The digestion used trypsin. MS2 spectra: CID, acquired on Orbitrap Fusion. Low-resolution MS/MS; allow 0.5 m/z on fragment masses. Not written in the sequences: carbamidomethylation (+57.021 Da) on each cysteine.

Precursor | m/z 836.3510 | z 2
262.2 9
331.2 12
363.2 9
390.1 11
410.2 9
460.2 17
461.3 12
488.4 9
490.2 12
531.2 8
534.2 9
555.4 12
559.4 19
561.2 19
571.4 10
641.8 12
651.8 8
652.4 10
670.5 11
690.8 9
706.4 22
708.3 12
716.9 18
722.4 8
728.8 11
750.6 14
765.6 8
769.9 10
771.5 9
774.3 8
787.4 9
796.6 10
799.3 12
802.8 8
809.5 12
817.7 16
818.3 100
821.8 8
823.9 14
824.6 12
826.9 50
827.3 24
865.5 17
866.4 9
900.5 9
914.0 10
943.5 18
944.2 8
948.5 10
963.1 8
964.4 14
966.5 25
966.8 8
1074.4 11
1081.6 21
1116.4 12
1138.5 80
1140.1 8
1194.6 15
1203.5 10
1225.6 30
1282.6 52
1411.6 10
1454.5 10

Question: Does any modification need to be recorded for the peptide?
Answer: No reportable modification.

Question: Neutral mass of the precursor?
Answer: 1670.687 Da, found by subtracting 1.00728 from the m/z and multiplying the difference by 2.

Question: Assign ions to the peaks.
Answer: y3 (331.2), y4 (460.2), y5 (559.4), y6 (722.4), y8 (966.5), y9 (1081.6), y10 (1138.5), y11 (1225.6), y12 (1282.6), y12^2 (641.8), y13 (1411.6), b3 (390.1), b5 (534.2), b13 (1454.5), y13^2 or b7 (706.4), precursor-H2O^2 (826.9)

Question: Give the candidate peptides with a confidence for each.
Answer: EMEGSGDEDYVELAK
Assignment confidence: 0.99

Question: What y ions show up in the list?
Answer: y3, y4, y5, y6, y8, y9, y10, y11, y12 and y13.

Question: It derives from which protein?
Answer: Uncharacterized protein (AB1Y20_018373, A0AB34JRG8), residues 53 to 67.

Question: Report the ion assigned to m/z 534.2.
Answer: The peak at m/z 534.2 belongs to b5, i.e. the first 5 residues (EMEGS), charge 1+.